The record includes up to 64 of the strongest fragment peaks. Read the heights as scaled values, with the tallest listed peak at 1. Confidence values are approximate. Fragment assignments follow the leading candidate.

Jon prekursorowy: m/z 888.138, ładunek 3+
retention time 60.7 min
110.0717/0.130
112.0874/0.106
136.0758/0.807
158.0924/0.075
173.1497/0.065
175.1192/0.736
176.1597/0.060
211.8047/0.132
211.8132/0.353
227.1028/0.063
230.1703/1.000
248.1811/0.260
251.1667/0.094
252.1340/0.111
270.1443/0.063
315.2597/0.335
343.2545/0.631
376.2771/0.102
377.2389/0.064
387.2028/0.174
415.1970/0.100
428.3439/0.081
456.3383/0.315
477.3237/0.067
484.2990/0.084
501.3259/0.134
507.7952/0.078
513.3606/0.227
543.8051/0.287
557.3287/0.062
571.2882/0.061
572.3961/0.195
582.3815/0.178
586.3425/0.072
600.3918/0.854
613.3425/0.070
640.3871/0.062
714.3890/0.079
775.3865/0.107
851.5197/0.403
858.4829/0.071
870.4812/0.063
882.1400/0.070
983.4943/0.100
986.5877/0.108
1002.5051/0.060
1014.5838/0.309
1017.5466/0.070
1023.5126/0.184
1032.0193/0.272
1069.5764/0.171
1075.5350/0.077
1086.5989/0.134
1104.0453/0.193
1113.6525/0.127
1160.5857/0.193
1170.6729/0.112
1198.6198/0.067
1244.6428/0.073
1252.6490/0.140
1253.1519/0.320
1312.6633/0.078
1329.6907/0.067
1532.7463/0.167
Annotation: y1 at 175.12; y4 at 501.33; y4(2+) at 251.17; y10 at 1086.60; y10(2+) at 543.81; y12 at 1329.69; y14(2+) at 775.39; y18(2+) at 983.49; y19(2+) at 1032.02; y20(2+) at 1075.54; y21(2+) at 1104.05; y22(2+) at 1160.59; b1 at 343.25; b2 at 456.34; b3 at 513.36; b4 at 600.39; b7 at 851.52; b8 at 1014.58; b9 at 1113.65; b10 at 1170.67; y1-17 at 158.09; y4-17 at 484.30; y5-17 at 613.34; y6-17 at 714.39; y10-17 at 1069.58; y11-17 at 1198.62; y12-17 at 1312.66; y14-17 at 1532.75; y19-17(2+) at 1023.51; b4-18 at 582.38; a1 at 315.26; a2 at 428.34; a4 at 572.40; a8 at 986.59; precursor-18(3+) at 882.14; internal-PPG at 252.13; internal-PPGY at 415.20; internal-PPGYVG at 571.29; R-17 immonium at 112.09; Y immonium at 136.08; whole tag at 230.17
Shortlist:
* (tmt)-LIGSPPGYVGYNEGGQLTEAVRR (prob. 99%)
Modified residues: a TMT 6/10/11-plex tag on the N-terminus; Elemental formula: C115[13C]4H189N32[15N]O36; Matched intensity: 78%; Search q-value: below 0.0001

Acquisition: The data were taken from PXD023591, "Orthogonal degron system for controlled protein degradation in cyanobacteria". Organism of origin: Synechococcus elongatus PCC 7942 = FACHB-805. Recorded for this sample: strain: PCC 7942; method: TMT labelling, nanoLC-MS/MS Q Exactive HF-X, HCD DDA; mixed conditions: uninduced, 2 h induced, 4 h induced degron system (3 replicates each). The peptides result from digestion with trypsin.